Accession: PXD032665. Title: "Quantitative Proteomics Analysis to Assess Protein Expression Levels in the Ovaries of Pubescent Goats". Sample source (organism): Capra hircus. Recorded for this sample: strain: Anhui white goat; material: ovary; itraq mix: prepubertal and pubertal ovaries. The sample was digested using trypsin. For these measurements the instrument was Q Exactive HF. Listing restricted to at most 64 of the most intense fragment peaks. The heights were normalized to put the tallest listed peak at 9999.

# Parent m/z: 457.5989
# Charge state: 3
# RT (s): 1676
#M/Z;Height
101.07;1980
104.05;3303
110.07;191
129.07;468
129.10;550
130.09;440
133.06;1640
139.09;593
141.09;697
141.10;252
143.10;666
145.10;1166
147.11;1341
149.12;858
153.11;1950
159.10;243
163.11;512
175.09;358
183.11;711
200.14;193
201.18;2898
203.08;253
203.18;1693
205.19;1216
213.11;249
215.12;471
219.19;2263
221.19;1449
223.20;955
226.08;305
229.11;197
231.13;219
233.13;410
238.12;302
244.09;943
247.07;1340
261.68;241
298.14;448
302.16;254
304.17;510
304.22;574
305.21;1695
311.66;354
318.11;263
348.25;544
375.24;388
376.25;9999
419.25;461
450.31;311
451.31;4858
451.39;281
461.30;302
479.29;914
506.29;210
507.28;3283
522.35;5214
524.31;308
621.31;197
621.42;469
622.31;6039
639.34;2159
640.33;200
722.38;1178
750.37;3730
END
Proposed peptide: (+304.21)-AMDQVAK(+304.21) [0.99]
PTMs: an iTRAQ 8-plex tag on the N-terminus and an iTRAQ 8-plex tag on K7
Monoisotopic mass: 1369.7849 Da
Intensity explained: 59%
Bonds covered: 6 of 6
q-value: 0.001
Observed mass: 1369.775 Da
Stretches of unproven order: none
Assigned peaks: y1 at 451.31, y2 at 522.35, y2^2 at 261.68, y3 at 621.42, y4^2 at 375.24, b1 at 376.25, b2 at 507.28, b3 at 622.31, b4 at 750.37, a1 at 348.25, a2 at 479.29, a4 at 722.38, int. DQ at 244.09, int. MD at 247.07, immonium Q at 101.07, immonium M at 104.05, whole tag at 305.21